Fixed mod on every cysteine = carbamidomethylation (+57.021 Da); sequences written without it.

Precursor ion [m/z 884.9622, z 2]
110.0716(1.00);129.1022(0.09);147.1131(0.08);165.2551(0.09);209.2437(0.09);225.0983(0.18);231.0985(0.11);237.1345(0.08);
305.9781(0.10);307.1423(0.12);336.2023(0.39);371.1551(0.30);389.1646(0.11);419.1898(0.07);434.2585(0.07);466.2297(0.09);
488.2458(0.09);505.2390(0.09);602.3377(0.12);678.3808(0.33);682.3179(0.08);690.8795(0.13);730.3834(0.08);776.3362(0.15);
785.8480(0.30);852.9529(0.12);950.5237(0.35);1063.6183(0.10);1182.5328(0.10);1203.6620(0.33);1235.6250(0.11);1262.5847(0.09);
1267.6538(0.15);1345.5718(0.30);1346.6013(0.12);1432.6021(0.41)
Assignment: GTTEIGM[Oxidation]IGSKPFSTVK (prob. 0.90)
PTMs: oxidation on M7; Chemical formula: C77H129N19O26S; Precursor mass error: +1.2 ppm; Share of listed intensity explained: 33%; Bond coverage: 7 of 16; Protein match: Pleckstrin homology domain-containing family A member 5 (PLEKHA5, Q9HAU0); Observed mass: 1767.910 Da; Stretches of unproven order: G1-E4, G6-M7, G9-K11, P12-F13, S14-V16
Assigned peaks: y1-H2O = 129.1022; y1 = 147.1131; b4-H2O = 371.1551; b4 = 389.1646; y4 = 434.2585; y6 = 678.3808; y13++ = 690.8795; parent-CH4SO++ = 852.9529; y9 = 950.5237; y10 = 1063.6183; y12-CH4SO = 1203.6620; y12 = 1267.6538

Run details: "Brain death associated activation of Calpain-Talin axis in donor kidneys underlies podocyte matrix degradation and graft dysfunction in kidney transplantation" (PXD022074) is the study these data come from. In terms of species, the sample is from Homo sapiens. The study asks whether proteolytic degradation of podocyte cytoskeletal proteins in kidneys donated after brain death relates to post-transplant graft dysfunction. Pooled donor kidney biopsies from suboptimal and good outcome groups were separated by SDS-PAGE, and gel lanes were cut into slices for protein topography and migration analysis (PROTOMAP). Each pool was run in two aliquot lanes. Sample conditions: run type: fraction series; material: kidney cortex biopsy, pooled; fraction: gel slice 06. Proteins were digested with trypsin. Spectra from Q Exactive HF.